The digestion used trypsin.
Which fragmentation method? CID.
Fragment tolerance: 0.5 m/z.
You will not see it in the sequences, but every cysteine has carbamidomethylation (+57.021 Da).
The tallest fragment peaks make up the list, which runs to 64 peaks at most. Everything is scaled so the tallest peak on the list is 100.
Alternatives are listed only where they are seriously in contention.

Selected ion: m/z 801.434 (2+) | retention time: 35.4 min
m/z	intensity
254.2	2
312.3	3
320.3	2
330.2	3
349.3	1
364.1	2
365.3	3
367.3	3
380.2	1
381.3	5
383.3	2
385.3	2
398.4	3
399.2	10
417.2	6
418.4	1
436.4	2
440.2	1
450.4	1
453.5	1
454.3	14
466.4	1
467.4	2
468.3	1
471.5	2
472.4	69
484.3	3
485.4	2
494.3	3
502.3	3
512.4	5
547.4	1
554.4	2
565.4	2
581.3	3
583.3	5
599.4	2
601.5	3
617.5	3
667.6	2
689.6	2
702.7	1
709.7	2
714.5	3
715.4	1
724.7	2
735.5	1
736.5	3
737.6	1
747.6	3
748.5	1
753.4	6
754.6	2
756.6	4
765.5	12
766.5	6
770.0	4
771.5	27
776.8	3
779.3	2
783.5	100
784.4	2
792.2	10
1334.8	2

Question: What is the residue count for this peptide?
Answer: A total of 14 residues.

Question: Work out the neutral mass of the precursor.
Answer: In daltons, 1600.853, from (m/z − 1.00728) × 2.

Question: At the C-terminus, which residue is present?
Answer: That is lysine (K).

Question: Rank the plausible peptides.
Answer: AIK[Label:13C(6)15N(2)]EGQK[Label:13C(6)15N(2)]EFDGDIK[Label:13C(6)15N(2)]
ID confidence: very strong, 99%

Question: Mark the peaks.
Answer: 365.3 [y3-H2O] | 383.3 [y3] | 484.3 [y8++] | 617.5 [b6-H2O] | 753.4 [b7-H2O] | 754.6 [b7-H2O iso1] | 771.5 [b7] | 792.2 [precursor-H2O++]

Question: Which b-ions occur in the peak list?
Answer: b7.